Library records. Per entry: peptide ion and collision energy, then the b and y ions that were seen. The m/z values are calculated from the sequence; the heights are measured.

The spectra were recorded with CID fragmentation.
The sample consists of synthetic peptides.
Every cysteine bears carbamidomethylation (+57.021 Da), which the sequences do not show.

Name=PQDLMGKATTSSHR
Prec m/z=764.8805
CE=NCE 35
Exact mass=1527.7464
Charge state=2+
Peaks
226.119 [10] b2
341.146 [60] b3
399.210 [15] y3
421.215 [5] b8^2
454.230 [25] b4
471.739 [15] b9^2
472.749 [10] y9^2
486.242 [20] y4
522.263 [10] b10^2
538.269 [10] y10^2
585.270 [30] b5
587.290 [35] y5
594.811 [25] y11^2
642.292 [25] b6
652.325 [35] y12^2
677.825 [10] b13^2
688.337 [70] y6
716.354 [40] y13^2
759.374 [90] y7
770.387 [15] b7
841.424 [20] b8
887.469 [25] y8
942.471 [10] b9
944.491 [100] y9
1043.519 [5] b10
1075.531 [80] y10
1188.615 [45] y11
1217.583 [10] b12
1303.642 [35] y12
1354.642 [25] b13

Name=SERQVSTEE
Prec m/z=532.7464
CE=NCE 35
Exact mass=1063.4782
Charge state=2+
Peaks
217.082 [2] b2
277.103 [13] y2
373.183 [4] b3
378.151 [19] y3
394.698 [1] b7^2
424.709 [1] y7^2
459.220 [68] b8^2
465.183 [57] y4
501.242 [13] b4
564.251 [5] y5
600.310 [100] b5
687.342 [41] b6
692.310 [4] y6
788.390 [45] b7
848.411 [9] y7
917.432 [58] b8

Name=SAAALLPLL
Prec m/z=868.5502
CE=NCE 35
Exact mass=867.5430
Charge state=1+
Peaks
301.151 [2] b4
342.239 [15] y3
414.235 [24] b5
455.323 [8] y4
527.319 [100] b6
568.407 [3] y5
624.372 [12] b7
710.481 [5] y7
737.456 [36] b8

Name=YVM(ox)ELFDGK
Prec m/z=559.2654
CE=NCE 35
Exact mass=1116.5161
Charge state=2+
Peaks
204.134 [8] y2
263.139 [16] b2
319.161 [8] y3
410.174 [10] b3
428.199 [13] y7^2
466.230 [19] y4
477.734 [9] y8^2
539.217 [6] b4
579.314 [10] y5
652.301 [12] b5
708.356 [24] y6
799.370 [6] b6
855.392 [100] y7
914.396 [10] b7
954.460 [4] y8

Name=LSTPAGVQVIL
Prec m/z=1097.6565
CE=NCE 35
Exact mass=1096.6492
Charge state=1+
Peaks
470.261 [2] b5
472.313 [6] y4
626.351 [6] b7
628.403 [3] y6
754.409 [15] b8
796.493 [100] y8
853.478 [72] b9
897.540 [55] y9
966.562 [94] b10
984.572 [2] y10

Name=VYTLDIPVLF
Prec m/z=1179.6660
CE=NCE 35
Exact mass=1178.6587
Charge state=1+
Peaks
475.292 [93] y4
477.271 [3] b4
588.376 [13] y5
592.298 [11] b5
703.403 [4] y6
705.382 [57] b6
802.435 [5] b7
816.487 [2] y7
901.503 [52] b8
917.534 [4] y8
1014.587 [100] b9

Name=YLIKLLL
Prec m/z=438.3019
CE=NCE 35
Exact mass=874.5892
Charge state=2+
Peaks
132.102 [4] y1
245.186 [3] y2
277.155 [47] b2
358.270 [6] y3
372.755 [13] b6^2
390.239 [4] b3
486.365 [11] y4
599.449 [100] y5
631.418 [6] b5
712.533 [3] y6
744.502 [18] b6

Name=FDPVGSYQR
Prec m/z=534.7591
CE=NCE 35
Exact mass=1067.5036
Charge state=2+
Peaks
263.103 [5] b2
403.711 [100] y7^2
459.224 [4] b4
461.225 [2] y8^2
466.241 [1] y3
516.245 [2] b5
553.273 [2] y4
610.294 [17] y5
709.363 [3] y6
806.416 [16] y7

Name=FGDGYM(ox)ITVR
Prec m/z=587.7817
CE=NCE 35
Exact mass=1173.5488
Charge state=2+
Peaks
175.119 [6] y1
205.097 [10] b2
274.187 [16] y2
320.124 [23] b3
375.235 [68] y3
377.146 [9] b4
399.713 [4] y6^2
428.223 [4] y7^2
485.737 [33] y8^2
488.319 [52] y4
514.247 [17] y9^2
540.209 [23] b5
635.354 [100] y5
687.244 [12] b6
798.418 [35] y6
800.328 [21] b7
855.439 [60] y7
901.376 [7] b8
970.466 [41] y8
1000.444 [9] b9
1027.488 [25] y9